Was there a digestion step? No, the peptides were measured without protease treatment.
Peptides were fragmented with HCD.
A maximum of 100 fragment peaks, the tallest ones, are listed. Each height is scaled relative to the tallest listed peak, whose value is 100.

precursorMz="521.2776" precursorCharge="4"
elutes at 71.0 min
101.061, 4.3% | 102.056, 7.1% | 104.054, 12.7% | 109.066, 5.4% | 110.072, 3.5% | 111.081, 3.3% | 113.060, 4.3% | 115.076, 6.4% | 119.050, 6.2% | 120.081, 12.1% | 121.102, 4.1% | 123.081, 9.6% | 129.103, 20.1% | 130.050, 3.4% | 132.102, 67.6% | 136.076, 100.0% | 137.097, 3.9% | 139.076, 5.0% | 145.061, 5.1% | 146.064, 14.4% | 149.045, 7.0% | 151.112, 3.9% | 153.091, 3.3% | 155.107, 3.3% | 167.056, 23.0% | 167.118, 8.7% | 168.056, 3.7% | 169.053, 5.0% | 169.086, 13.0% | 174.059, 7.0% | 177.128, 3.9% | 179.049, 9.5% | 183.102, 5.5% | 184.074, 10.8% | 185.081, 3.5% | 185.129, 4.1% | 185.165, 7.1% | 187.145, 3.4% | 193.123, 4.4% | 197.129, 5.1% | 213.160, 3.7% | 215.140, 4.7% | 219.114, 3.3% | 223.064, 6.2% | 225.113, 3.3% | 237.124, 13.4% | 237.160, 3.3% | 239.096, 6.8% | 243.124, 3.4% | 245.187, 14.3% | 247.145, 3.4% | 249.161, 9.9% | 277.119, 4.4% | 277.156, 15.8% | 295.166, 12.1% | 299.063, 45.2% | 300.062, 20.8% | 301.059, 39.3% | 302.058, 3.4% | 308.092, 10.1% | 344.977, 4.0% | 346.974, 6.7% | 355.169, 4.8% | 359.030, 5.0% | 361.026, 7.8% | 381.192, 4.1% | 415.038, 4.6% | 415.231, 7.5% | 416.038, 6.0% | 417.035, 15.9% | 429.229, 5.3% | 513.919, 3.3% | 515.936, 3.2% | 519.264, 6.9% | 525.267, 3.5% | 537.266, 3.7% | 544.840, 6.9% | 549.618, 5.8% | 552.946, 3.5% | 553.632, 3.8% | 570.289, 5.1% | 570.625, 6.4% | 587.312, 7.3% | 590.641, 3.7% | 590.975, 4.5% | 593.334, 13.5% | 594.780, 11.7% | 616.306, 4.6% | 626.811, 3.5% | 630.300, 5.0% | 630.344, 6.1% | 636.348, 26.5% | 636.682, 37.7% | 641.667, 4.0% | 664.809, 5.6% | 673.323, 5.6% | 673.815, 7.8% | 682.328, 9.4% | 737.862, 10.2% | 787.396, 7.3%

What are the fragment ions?
132.102 y_1, 295.166 y_2, 616.306 b_5, 429.229 b_7^2, 537.266 b_9^2, 594.780 b_10^2, 630.300 b_11^2, 673.815 b_12^2, 737.862 b_13^2, 787.396 b_14^2, 525.267 b_14^3, 277.156 y_2-H2O, 355.169 b_3-H2O, 664.809 b_12-H2O^2, 102.056 immonium E, 136.076 immonium Y

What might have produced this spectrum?
RESKDQLSEDASKVITYL (near certain)

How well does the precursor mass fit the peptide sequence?
With a calculated m/z of 521.2733, the error comes to +8.3 ppm.